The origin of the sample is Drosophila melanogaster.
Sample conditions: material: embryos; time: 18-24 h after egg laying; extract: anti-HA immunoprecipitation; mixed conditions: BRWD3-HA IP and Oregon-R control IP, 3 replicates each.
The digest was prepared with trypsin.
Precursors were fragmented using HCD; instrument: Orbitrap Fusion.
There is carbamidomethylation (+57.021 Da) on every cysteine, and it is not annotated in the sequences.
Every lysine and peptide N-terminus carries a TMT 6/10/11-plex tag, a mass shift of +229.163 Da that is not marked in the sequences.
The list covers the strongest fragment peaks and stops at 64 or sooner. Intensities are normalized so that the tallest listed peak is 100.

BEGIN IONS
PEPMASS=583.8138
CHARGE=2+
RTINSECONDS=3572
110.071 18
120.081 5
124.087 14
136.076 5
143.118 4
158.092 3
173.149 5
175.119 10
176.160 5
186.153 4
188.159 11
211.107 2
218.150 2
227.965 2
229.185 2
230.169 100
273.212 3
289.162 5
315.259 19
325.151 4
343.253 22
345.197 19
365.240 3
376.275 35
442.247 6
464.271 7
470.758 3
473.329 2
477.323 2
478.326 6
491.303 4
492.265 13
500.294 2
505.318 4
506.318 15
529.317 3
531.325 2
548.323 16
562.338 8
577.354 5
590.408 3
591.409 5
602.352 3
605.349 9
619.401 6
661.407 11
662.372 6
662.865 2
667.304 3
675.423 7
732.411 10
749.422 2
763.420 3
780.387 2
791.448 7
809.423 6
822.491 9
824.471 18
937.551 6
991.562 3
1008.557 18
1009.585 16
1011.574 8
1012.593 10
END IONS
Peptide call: LMQFENR
Probability: 90%
Other possibilities: n/a
Modified residues: only the fixed ones
Molecular formula: C48[13C]4H84N13[15N]O14S
Monoisotopic mass: 1165.6117 Da
Error: +1.2 ppm
Share of listed intensity explained: 29%
Marked peaks: 175.119 (y_1), 289.162 (y_2), 343.253 (b_1), 602.352 (b_3), 749.422 (b_4), 158.092 (y_1-NH3), 315.259 (a_1), 120.081 (F immonium), 230.169 (whole tag)